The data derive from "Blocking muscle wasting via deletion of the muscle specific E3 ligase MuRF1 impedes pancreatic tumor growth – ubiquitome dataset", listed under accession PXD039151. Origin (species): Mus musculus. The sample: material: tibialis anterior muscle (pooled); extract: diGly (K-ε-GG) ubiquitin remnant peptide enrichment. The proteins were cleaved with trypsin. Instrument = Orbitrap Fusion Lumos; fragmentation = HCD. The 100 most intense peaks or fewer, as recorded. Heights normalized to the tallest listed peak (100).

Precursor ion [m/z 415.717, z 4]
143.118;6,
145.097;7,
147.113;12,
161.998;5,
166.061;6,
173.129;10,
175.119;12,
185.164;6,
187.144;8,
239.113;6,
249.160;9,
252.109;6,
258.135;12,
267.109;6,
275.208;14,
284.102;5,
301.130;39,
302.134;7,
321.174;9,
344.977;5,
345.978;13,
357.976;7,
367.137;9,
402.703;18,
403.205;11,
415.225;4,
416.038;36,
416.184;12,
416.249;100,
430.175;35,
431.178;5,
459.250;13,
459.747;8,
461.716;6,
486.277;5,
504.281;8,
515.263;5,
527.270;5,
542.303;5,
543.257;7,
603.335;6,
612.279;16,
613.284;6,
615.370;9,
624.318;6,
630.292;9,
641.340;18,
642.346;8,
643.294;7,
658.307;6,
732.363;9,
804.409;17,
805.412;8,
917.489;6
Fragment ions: 301.130 b(2), 430.175 b(3), 641.340 y(5), 402.703 y(6)²⁺, 804.409 y(6), 612.279 b(5)-H2O, 275.208 y(2), 459.250 y(7)²⁺, 147.113 y(1), 403.205 y(6)²⁺ 13C, 321.174 y(5)²⁺, 630.292 b(5), 367.137 internal-HND, 504.281 y(4), 459.747 y(7)²⁺ 13C, 642.346 y(5) 13C, 805.412 y(6) 13C, 302.134 b(2) 13C, 543.257 b(4), 252.109 internal-HN, 624.318 y(5)-NH3, 917.489 y(7), 267.109 internal-HE, 239.113 internal-HE-CO, 613.284 b(5)-H2O 13C, 431.178 b(3) 13C, 515.263 a(4), 486.277 y(4)-H2O
First choice: YHEISIIYHNDKK - confident, 99%
PTMs: none
Monoisotopic mass: 1658.8417 Da
Share of listed intensity explained: 50%
Organism: Mus musculus
Residues the ladder does not order: Y1-H2, N10-D11